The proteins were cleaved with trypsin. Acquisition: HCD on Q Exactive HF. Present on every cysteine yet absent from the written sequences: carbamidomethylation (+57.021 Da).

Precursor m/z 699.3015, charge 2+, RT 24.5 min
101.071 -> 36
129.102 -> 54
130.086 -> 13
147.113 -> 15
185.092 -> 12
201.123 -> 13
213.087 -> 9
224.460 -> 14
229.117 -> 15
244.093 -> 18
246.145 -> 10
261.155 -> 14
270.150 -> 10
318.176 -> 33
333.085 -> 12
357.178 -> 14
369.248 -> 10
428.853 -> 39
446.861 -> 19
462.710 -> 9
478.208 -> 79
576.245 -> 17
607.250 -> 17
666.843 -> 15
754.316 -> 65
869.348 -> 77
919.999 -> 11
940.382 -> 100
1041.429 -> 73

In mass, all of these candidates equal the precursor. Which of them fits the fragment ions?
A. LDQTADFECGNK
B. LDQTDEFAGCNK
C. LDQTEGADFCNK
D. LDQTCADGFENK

Option A. Number of matched b and y ions: 11 for A, 7 for B, 7 for C and 6 for D.

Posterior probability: 0.99
Ions assigned: 147.113 is y1, 261.155 is y2, 318.176 is y3, 478.208 is y4, 607.250 is y5, 754.316 is y6, 869.348 is y7, 940.382 is y8, 1041.429 is y9, 229.117 is b2, 357.178 is b3, 129.102 is y1-H2O, 130.086 is y1-NH3, 576.245 is y10-H2O^2+, 201.123 is a2, 244.093 is int(DQ), 101.071 is Imm-Q